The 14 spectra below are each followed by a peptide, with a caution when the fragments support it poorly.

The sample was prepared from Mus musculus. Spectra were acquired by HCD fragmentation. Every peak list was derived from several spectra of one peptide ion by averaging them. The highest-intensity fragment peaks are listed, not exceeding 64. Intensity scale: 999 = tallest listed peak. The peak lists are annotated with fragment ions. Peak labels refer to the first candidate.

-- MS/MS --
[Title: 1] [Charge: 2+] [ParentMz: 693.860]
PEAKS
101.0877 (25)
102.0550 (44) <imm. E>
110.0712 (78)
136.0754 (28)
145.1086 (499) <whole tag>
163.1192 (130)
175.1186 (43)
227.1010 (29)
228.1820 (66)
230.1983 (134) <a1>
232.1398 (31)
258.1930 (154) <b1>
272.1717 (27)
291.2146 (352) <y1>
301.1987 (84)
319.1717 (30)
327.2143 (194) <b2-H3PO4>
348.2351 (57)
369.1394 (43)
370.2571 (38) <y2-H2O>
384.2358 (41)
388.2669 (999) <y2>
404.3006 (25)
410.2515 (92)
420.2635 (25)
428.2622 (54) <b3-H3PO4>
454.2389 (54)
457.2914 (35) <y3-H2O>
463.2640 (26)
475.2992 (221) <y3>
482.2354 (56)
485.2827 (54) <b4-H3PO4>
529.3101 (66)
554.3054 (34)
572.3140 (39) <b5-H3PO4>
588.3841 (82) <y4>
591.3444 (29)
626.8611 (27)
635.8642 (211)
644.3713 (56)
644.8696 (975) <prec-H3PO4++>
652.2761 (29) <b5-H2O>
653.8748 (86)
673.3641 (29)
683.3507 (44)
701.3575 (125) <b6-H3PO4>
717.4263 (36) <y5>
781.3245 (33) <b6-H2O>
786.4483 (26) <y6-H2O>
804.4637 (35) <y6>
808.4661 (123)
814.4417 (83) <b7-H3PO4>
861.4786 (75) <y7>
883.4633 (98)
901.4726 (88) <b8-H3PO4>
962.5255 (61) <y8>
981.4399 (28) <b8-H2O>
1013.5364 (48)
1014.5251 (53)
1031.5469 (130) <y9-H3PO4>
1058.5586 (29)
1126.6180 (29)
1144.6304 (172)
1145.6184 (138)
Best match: (itraq4)-LS(ph)TGSELSPK(itraq4) (prob. 98%)
Molecular formula: C51[13C]6H100N13[15N]2O22P; Monoisotopic mass: 1385.7047 Da; Cleavages seen: 9 of 9; Protein match: MAP7 domain-containing protein 1 (Map7d1, A2AJI0); Stretches of unproven order: none

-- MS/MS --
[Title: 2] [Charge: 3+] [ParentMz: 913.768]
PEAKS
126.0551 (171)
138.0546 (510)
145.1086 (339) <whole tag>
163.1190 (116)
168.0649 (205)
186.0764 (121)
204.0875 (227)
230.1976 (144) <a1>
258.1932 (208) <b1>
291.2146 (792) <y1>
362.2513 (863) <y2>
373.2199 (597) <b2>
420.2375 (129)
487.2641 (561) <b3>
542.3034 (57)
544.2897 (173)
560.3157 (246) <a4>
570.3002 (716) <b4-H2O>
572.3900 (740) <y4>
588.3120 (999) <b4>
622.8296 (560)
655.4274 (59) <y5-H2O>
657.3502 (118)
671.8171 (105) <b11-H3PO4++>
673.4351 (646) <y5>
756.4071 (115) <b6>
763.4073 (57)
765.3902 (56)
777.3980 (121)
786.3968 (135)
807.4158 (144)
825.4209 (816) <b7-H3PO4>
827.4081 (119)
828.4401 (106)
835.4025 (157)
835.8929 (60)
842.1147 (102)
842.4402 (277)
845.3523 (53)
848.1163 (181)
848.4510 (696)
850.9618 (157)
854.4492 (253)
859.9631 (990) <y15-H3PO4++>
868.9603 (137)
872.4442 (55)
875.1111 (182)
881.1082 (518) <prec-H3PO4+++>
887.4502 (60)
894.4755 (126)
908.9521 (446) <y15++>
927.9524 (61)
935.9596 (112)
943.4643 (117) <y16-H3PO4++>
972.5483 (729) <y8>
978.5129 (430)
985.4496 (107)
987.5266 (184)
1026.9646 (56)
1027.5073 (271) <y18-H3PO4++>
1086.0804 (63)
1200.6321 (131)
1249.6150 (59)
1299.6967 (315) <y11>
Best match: (itraq4)-LDNTPAS(ph)PPRS(ph)PTEPSDTPIAK(itraq4) (prob. 98%)
Molecular formula: C106[13C]6H185N29[15N]2O44P2; Monoisotopic mass: 2738.2809 Da; Cleavages seen: 12 of 21; Protein match: Transforming acidic coiled-coil-containing protein 2 (Tacc2, Q9JJG0); Stretches of unproven order: P5-A6, P8-S11, P12-E14, P15-D17, P19-I20

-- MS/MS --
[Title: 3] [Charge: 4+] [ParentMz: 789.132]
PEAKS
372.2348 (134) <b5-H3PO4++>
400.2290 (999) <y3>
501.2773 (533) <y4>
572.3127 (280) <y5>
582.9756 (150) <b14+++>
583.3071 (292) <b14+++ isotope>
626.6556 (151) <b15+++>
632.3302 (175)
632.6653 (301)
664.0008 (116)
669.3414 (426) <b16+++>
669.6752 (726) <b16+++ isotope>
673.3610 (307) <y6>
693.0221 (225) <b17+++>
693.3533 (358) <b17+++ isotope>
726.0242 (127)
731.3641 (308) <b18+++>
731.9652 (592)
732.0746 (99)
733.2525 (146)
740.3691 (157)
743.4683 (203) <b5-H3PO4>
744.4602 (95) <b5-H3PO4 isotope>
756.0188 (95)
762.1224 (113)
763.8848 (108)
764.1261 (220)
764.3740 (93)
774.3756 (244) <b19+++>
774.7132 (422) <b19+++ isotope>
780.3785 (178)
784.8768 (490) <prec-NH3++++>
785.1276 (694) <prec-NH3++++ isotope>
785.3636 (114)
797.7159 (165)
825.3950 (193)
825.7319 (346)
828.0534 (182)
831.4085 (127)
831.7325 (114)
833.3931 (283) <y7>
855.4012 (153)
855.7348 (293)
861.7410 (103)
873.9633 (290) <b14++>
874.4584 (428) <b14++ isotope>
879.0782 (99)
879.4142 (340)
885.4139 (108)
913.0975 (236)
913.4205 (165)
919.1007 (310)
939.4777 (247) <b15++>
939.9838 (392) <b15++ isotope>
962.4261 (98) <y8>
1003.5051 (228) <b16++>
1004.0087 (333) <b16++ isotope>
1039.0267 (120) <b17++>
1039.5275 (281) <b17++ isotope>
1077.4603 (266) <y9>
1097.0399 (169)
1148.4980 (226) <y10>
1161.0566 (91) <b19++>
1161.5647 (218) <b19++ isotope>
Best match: (itraq4)-VK(itraq4)SGT(ph)PPRPGSVTNMQADEC(cam)TATPQR (prob. 40%); or (itraq4)-VK(itraq4)S(ph)GTPPRPGSVTNMQADEC(cam)TATPQR (prob. 25%); or (itraq4)-VK(itraq4)SGTPPRPGS(ph)VTNMQADEC(cam)TATPQR (prob. 15%); or (itraq4)-VK(itraq4)SGTPPRPGSVT(ph)NMQADEC(cam)TATPQR (prob. 10%)
Positional isomers that this scan does not fully resolve.
Protein match: Serine/arginine repetitive matrix protein 2 (Srrm2, Q8BTI8)

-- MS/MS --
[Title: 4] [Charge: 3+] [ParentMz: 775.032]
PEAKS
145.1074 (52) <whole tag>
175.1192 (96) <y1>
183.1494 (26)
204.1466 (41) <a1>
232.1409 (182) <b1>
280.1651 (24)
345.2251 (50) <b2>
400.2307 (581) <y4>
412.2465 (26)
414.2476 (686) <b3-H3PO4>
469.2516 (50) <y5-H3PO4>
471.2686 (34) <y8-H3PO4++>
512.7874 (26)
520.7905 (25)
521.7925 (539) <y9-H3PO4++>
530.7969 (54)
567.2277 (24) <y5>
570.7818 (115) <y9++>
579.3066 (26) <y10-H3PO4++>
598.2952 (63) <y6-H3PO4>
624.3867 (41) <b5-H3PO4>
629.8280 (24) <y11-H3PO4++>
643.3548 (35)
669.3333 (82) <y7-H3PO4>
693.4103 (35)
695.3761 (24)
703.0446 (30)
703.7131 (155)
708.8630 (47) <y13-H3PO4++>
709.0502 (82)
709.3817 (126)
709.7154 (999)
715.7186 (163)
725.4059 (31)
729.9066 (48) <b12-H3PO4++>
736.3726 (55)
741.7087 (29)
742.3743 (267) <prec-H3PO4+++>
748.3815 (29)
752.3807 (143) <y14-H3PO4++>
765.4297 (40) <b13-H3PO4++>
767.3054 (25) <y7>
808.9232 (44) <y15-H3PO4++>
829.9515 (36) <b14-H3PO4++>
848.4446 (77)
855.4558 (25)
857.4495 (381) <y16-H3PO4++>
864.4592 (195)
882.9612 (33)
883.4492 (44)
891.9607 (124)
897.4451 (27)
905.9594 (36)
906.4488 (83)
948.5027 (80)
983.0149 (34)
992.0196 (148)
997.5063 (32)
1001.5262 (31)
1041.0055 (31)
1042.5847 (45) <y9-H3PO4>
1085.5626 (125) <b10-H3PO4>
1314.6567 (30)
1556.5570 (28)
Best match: (itraq4)-SLS(ph)PLSGTTDTK(itraq4)AES(ph)PAGR (prob. 98%)
Molecular formula: C85[13C]6H157N25[15N]2O39P2; Monoisotopic mass: 2322.0749 Da; Cleavages seen: 7 of 18; Protein match: Apoptotic chromatin condensation inducer in the nucleus (Acin1, Q9JIX8); Stretches of unproven order: S3-D10, T11-K12, A13-E14, P16-G18

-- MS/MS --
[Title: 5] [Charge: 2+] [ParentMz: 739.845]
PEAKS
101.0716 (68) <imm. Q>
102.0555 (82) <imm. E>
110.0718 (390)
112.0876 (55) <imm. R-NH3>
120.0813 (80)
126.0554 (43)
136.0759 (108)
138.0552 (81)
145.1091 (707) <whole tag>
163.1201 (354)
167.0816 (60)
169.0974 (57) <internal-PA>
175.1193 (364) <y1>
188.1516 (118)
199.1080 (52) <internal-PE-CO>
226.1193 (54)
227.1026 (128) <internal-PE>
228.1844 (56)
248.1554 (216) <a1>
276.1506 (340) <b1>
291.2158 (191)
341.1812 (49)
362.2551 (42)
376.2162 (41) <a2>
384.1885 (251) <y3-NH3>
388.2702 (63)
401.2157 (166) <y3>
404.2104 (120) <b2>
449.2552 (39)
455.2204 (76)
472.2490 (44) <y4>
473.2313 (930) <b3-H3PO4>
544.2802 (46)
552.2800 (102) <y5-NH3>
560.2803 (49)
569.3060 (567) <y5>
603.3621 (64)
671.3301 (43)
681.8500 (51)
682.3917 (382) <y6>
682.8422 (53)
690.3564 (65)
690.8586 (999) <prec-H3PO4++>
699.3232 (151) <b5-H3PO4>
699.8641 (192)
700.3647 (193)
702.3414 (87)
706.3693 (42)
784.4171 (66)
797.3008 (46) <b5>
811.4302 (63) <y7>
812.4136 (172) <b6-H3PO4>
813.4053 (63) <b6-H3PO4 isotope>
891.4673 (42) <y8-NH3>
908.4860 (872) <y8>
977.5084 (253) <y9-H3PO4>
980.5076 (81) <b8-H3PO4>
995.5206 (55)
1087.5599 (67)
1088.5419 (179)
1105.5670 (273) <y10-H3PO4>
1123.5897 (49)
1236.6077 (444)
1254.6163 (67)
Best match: (itraq4)-MQS(ph)PELPAPER (prob. 99%)
Molecular formula: C57[13C]3H100N16[15N]O22PS; Monoisotopic mass: 1477.6758 Da; Cleavages seen: 9 of 10; Protein match: Protein scribble homolog (Scrib, Q80U72); Stretches of unproven order: P9-E10

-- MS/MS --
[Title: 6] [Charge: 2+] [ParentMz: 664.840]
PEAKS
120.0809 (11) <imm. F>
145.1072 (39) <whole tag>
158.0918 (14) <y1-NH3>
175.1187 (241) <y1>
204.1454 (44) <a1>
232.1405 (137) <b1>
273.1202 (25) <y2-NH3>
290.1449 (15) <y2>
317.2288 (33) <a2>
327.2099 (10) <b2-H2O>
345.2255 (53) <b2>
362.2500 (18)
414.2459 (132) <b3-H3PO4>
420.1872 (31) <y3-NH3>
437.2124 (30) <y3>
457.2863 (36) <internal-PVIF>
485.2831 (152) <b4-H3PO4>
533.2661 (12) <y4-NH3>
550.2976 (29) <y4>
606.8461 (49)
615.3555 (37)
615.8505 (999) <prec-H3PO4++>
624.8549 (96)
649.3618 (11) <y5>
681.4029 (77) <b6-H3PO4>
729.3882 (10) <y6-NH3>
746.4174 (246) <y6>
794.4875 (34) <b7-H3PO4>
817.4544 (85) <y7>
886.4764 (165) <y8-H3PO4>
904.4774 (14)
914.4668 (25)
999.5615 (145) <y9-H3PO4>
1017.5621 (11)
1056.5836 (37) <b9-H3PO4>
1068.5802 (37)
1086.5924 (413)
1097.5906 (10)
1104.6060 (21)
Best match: (itraq4)-SIS(ph)APVIFDR (prob. 98%)
Molecular formula: C54[13C]3H94N14[15N]O19P; Monoisotopic mass: 1327.6659 Da; Cleavages seen: 9 of 9; Protein match: Sorting nexin-2 (Snx2, Q9CWK8); Stretches of unproven order: none

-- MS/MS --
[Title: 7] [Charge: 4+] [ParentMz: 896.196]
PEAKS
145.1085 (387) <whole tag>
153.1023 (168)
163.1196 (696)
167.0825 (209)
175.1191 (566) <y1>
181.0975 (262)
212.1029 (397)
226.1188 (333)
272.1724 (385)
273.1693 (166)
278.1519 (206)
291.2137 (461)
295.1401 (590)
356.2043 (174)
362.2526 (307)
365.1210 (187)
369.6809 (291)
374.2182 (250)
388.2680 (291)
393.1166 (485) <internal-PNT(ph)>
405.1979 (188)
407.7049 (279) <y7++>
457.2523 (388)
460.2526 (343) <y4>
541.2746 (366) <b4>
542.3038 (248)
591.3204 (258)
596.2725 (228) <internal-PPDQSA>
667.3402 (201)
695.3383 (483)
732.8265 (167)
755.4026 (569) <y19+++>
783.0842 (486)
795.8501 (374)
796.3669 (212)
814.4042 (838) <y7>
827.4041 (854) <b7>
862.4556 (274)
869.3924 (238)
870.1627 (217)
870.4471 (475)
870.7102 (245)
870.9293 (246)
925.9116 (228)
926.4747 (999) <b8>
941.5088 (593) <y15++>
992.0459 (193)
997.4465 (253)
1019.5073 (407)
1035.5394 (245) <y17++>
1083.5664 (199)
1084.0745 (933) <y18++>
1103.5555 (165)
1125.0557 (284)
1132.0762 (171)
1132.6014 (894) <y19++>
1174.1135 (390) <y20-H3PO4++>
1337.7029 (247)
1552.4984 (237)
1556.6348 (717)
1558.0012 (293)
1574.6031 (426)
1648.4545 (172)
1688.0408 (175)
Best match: (itraq4)-SPPDQSAVPNT(ph)PPSTPVK(itraq4)LEEDLPQEPTSR (prob. 75%); or (itraq4)-SPPDQS(ph)AVPNTPPSTPVK(itraq4)LEEDLPQEPTSR (prob. 15%)
Positional isomers that this scan does not fully resolve.
Protein match: Alpha-adducin (Add1, Q9QYC0)

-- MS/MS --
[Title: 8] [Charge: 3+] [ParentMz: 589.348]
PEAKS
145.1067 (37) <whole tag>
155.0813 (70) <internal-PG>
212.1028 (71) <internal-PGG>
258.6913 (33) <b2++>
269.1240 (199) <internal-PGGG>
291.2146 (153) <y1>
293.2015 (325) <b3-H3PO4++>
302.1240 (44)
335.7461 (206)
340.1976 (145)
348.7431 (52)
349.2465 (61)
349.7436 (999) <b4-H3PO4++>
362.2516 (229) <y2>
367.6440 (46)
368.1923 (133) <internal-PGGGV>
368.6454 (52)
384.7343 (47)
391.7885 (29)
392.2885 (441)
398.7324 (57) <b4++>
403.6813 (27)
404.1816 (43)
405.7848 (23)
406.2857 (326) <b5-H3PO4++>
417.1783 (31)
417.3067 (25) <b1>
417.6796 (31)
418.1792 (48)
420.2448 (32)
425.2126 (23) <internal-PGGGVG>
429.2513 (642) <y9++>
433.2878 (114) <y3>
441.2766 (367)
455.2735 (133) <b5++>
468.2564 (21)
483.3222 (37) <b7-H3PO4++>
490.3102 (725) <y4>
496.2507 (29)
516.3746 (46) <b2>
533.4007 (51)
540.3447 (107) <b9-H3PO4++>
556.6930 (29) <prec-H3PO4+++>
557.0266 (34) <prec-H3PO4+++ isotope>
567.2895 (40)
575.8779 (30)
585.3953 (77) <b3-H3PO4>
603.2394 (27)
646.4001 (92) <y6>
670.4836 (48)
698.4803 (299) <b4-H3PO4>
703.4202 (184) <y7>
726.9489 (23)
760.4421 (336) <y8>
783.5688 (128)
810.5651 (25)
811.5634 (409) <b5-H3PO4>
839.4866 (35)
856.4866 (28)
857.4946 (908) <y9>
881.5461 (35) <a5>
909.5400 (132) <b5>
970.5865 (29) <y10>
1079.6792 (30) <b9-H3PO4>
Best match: (itraq4)-K(itraq4)VS(ph)LLPGGGVGAAK(itraq4) (prob. 99%)
Molecular formula: C68[13C]9H137N19[15N]3O22P; Monoisotopic mass: 1765.0228 Da; Cleavages seen: 11 of 13; Stretches of unproven order: S3-L4, G9-V10

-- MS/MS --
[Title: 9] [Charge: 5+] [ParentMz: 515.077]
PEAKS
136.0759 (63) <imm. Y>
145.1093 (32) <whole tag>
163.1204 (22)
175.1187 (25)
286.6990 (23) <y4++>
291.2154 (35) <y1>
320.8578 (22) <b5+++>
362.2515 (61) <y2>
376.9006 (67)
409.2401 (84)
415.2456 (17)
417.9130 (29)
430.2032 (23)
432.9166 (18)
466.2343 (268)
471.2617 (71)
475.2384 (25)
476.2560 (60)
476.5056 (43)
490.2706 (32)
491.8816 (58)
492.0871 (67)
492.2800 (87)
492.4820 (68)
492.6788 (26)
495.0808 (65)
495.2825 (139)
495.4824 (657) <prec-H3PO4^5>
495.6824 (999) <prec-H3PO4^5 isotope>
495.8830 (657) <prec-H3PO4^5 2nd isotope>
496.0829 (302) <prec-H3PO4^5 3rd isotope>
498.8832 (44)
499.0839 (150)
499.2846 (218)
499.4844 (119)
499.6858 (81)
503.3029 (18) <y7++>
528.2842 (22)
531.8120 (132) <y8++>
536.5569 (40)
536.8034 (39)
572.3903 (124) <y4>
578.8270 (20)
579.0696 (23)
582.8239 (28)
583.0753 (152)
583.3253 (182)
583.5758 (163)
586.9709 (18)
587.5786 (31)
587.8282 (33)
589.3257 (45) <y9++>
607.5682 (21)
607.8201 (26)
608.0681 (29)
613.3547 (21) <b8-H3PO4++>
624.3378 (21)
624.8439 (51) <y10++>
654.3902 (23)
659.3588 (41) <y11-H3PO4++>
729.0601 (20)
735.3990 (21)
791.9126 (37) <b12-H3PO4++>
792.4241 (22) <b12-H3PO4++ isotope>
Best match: (itraq4)-WK(itraq4)SNRPVS(ph)ADGNYRPLAK(itraq4) (prob. 85%); or (itraq4)-WK(itraq4)S(ph)NRPVSADGNYRPLAK(itraq4) (prob. 15%)
Positional isomers that this scan does not fully resolve.
Molecular formula: C103[13C]9H180N32[15N]3O32P; Monoisotopic mass: 2570.3484 Da; Cleavages seen: 8 of 17; Protein match: Pericentriolar material 1 protein (Pcm1, Q9R0L6); Stretches of unproven order: W1-R5, P6-S8, N12-R14, P15-L16

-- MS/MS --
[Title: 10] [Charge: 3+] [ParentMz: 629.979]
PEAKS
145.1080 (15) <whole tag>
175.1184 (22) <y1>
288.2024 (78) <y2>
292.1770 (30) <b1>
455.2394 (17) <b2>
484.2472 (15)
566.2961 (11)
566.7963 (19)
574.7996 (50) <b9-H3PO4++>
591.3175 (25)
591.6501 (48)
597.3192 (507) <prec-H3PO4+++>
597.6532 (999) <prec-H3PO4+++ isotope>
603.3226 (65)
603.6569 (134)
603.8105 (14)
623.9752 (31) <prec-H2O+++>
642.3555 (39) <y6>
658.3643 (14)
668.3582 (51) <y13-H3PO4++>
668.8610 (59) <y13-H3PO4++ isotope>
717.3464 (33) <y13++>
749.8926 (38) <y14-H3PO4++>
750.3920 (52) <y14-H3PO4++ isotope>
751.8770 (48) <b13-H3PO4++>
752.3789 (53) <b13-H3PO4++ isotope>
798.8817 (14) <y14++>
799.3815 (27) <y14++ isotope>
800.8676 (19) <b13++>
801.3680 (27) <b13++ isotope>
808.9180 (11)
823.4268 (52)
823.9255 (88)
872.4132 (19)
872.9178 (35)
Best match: (itraq4)-FYPNSGRLS(ph)GPAELR (prob. 60%); or (itraq4)-FYPNS(ph)GRLSGPAELR (prob. 30%)
Positional isomers that this scan does not fully resolve.
Protein match: Melanoma inhibitory activity protein 2 (Mia2, Q91ZV0)

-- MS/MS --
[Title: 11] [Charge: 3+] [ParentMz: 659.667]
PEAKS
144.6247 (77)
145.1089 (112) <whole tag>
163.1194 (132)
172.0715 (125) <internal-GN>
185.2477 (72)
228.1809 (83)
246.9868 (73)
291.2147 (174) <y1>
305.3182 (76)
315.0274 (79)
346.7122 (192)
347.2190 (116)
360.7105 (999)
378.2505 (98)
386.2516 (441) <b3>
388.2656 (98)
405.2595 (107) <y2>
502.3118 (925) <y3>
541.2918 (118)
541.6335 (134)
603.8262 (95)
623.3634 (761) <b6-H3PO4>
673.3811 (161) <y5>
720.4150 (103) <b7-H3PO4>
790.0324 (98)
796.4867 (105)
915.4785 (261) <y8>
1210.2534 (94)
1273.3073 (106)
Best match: (itraq4)-GIAPAS(ph)PMLGNAGNPNK(itraq4) (prob. 99%)
Molecular formula: C76[13C]6H138N23[15N]2O27PS; Monoisotopic mass: 1975.9794 Da; Cleavages seen: 6 of 16; Protein match: MAP/microtubule affinity-regulating kinase 3 (Mark3, Q03141); Stretches of unproven order: G1-A3, P4-L9, G10-A12, G13-N14

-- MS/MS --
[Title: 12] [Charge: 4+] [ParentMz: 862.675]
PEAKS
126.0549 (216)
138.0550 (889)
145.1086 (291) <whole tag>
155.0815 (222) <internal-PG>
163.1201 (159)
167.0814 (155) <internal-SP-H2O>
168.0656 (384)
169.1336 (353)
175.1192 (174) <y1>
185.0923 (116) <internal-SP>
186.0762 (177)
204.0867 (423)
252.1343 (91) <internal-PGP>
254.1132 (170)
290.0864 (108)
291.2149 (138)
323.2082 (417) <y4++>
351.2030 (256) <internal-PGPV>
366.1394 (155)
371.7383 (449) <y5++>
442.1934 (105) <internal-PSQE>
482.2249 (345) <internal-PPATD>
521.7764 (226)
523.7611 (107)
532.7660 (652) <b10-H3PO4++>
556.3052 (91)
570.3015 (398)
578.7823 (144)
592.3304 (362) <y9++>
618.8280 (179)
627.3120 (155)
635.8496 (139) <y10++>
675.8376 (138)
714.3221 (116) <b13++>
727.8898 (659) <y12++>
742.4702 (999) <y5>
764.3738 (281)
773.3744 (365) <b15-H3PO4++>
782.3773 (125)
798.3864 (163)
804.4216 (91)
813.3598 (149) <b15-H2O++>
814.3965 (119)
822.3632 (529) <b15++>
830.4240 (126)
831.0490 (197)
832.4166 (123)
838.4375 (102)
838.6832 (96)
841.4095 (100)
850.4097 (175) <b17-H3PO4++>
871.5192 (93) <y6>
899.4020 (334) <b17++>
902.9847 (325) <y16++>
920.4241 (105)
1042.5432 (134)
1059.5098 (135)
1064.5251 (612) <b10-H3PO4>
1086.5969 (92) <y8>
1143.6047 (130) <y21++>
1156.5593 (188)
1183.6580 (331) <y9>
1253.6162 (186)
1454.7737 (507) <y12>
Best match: (itraq4)-YGGS(ph)VGSRSSPPATDPGPVPSSPSQEPPTK(itraq4)R (prob. 70%); or (itraq4)-YGGSVGSRSS(ph)PPATDPGPVPSSPSQEPPTK(itraq4)R (prob. 10%); or (itraq4)-YGGSVGS(ph)RSSPPATDPGPVPSSPSQEPPTK(itraq4)R (prob. 5%)
Positional isomers that this scan does not fully resolve.
Protein match: UBX domain-containing protein 1 (Ubxn1, Q922Y1)

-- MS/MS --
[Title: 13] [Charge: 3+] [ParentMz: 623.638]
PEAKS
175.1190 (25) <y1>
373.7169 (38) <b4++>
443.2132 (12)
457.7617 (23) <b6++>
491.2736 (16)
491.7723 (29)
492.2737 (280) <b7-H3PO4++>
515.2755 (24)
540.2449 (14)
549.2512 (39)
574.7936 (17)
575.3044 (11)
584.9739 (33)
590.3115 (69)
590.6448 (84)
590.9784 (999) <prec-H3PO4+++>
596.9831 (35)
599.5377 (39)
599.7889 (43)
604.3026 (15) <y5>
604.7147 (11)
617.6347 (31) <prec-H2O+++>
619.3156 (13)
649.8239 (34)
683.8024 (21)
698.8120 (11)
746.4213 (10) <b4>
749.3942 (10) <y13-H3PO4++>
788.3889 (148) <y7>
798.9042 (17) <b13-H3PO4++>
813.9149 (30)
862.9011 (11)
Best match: (itraq4)-EEAK(itraq4)PAS(ph)PSSVQDR (prob. 90%)
Molecular formula: C69[13C]6H126N21[15N]2O30P; Monoisotopic mass: 1867.8921 Da; Cleavages seen: 5 of 13; Protein match: Transport and Golgi organization protein 1 homolog (Mia3, Q8BI84); Stretches of unproven order: E1-K4, P5-A6, P8-S9, S10-D13

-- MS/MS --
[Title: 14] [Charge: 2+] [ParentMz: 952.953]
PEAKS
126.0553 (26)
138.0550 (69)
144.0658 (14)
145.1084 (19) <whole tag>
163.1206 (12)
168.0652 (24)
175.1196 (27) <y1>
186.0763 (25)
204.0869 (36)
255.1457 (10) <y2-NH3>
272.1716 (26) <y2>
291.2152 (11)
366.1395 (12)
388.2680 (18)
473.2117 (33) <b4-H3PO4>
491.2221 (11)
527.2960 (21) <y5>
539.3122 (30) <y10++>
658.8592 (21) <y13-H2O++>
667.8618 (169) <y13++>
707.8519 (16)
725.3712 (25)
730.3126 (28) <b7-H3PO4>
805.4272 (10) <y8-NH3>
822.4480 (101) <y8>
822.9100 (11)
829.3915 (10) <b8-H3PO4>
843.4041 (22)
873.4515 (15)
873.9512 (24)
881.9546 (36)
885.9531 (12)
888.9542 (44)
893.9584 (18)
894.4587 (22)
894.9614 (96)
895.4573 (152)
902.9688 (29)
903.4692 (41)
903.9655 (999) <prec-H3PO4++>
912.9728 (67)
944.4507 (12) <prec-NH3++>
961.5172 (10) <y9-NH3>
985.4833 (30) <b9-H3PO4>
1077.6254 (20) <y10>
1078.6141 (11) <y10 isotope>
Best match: (itraq4)-S(ph)GSDAGEVRPPTPASPR (prob. 55%); or (itraq4)-SGS(ph)DAGEVRPPTPASPR (prob. 45%)
Positional isomers that this scan does not fully resolve.
Protein match: Signal-induced proliferation-associated protein 1 (Sipa1, P46062)